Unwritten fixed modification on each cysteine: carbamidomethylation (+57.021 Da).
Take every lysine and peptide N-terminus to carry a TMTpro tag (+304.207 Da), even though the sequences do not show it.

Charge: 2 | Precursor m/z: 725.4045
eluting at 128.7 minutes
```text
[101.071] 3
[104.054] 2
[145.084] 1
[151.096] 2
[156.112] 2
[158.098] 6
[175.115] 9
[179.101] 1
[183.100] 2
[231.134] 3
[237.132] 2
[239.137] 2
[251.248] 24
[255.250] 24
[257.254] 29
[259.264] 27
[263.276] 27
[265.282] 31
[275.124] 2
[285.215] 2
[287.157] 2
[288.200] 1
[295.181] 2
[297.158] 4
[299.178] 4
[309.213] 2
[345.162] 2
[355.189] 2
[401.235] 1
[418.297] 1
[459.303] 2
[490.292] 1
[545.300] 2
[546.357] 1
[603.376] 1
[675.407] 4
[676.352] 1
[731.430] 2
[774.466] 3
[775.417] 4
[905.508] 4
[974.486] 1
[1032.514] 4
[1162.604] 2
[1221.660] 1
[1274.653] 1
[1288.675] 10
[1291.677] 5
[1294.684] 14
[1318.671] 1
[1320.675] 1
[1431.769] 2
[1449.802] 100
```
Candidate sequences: {"LQEVMQELR": "90%"}
Molecular formula: C56[13C]7H109N15[15N]2O19S
Theoretical neutral mass: 1448.7982 Da
Precursor error: -2.6 ppm
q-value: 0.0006
Source protein: Coronin (Coro1b, G3I3Z5)
Residues: 448-456
Neutral mass: 1448.794 Da
Interpreted peaks: 101.07: Imm-Q, 104.05: Imm-M, 288.20: y2, 418.30: b1, 545.30: y4, 546.36: b2, 675.41: b3, 676.35: y5, 774.47: b4, 775.42: y6, 905.51: b5, 1032.51: y8, 1162.60: b7, 1449.80: prec

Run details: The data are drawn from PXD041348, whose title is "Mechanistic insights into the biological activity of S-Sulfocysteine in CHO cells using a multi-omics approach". The sample under study is from Cricetulus griseus. Sample conditions: run type: fraction series; strain: CHO-K1 GS; material: cells; extract: tryptic peptides, high pH reversed-phase fraction; fraction: fraction 2. For digestion, trypsin was used. Data acquired on timsTOF Pro.